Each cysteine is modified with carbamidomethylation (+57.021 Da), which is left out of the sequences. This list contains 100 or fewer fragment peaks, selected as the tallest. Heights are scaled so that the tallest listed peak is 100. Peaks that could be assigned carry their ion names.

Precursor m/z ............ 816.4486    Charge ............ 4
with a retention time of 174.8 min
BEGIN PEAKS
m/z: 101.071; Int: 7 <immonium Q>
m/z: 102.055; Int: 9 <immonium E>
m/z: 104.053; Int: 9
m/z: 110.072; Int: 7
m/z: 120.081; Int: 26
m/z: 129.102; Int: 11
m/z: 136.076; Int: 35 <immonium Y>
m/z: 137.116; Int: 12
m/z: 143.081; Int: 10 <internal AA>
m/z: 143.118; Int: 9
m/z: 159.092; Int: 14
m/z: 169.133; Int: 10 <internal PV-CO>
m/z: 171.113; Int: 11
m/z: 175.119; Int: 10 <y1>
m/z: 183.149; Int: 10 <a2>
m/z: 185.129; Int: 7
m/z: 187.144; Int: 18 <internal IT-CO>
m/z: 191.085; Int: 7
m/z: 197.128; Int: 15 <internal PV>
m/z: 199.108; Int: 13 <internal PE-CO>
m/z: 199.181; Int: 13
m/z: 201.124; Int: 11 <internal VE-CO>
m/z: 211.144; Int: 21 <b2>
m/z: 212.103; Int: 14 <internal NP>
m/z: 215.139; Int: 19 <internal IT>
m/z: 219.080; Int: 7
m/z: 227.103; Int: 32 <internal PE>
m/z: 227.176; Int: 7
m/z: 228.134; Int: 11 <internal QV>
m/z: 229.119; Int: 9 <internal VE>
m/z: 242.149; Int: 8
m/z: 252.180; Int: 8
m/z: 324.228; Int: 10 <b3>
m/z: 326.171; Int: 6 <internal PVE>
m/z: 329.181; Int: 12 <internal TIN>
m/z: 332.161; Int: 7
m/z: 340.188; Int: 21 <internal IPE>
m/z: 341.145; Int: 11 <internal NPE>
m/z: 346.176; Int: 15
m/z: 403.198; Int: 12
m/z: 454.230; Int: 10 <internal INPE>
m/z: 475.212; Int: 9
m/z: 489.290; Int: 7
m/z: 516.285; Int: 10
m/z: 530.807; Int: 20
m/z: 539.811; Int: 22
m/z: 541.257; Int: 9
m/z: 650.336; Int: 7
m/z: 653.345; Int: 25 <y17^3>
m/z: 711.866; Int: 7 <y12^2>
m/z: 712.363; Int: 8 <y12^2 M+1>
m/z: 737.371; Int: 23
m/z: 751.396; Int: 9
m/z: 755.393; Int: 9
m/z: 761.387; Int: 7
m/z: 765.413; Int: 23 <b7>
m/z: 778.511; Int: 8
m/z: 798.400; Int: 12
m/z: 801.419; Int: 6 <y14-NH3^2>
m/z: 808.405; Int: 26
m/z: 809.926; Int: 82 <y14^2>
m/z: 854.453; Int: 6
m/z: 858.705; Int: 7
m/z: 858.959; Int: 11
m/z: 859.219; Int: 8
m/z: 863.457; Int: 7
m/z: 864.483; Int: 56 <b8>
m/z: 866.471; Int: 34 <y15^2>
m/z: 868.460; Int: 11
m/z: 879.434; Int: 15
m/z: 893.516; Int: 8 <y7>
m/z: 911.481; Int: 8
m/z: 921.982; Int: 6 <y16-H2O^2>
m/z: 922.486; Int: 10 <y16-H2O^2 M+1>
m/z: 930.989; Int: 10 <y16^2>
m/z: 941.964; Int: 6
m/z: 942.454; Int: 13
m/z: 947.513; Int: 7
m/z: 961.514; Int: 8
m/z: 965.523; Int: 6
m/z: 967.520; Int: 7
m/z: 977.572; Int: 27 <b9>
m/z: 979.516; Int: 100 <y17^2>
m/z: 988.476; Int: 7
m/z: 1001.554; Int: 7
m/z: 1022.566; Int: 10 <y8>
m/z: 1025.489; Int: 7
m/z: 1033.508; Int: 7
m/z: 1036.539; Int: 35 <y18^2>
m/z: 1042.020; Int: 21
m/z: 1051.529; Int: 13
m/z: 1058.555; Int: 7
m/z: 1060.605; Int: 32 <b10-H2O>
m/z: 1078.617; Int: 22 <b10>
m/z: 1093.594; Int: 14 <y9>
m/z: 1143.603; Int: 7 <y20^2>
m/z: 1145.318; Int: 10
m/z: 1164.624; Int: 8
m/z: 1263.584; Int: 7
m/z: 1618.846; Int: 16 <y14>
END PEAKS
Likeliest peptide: LPIPESQVITINPELPVEEAAEDYAKKLR
Confidence: secure, 98%
Modified residues: none; Chemical formula: C147H240N36O47; Precursor error: +4.8 ppm; Matched intensity: 60%; Source protein: 6-phosphogluconolactonase (PGLS, O95336); Location: 103-131; Organism: Homo sapiens; Residues the ladder does not order: L1-P2, P4-Q7, P16-V17, E18-A20, D23-L28

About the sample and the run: Sample organism: Homo sapiens. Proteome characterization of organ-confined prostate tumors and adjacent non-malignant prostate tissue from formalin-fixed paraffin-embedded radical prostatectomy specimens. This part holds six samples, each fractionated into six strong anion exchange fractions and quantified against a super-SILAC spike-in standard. Recorded for this sample: material: prostate tissue, FFPE radical prostatectomy; extract: whole cell protein extract, FASP digest; method: super-SILAC spike-in, SAX fractionation, Q Exactive. The peptides come from proteins digested with trypsin. Fragmentation was carried out by HCD.